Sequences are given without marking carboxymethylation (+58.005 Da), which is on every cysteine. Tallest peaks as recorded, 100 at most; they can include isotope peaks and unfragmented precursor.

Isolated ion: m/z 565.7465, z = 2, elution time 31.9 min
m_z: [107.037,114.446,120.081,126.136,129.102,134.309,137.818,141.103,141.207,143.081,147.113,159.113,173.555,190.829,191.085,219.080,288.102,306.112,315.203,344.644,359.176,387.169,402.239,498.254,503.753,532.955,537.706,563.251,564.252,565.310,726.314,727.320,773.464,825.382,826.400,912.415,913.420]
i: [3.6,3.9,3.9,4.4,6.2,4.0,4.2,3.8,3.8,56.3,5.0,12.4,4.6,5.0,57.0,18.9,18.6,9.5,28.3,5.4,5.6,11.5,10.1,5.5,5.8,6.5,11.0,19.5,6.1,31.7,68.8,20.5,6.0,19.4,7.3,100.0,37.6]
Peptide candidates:
  SMSVYCSPAK: 0.99
Explained intensity: 69% | Order not fixed by the main ion series: S1-M2, P8-A9
Annotated peaks: 147.113 y1, 315.203 y3, 402.239 y4, 563.251 y5, 726.314 y6, 825.382 y7, 912.415 y8, 219.080 b2, 306.112 b3, 129.102 y1-18, 288.102 b3-18, 387.169 b4-18, 191.085 a2, 564.252 y5 isotope, 727.320 y6 isotope, 913.420 y8 isotope

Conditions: Sampled organism(s): Sus scrofa. Vocal fold dECM made by NaCl lysis, nuclease and isopropanol washes, then cryomilling. Lysates run as a single stacking gel band, reduced with DTT, alkylated with iodoacetic acid, trypsin digested. Nano-LC C18 3 h gradient, Orbitrap Fusion, HCD top speed. Recorded for this sample: material: vocal fold; treatment: native (not decellularized). Proteins were proteolysed with trypsin. The instrument in this experiment was Orbitrap Fusion.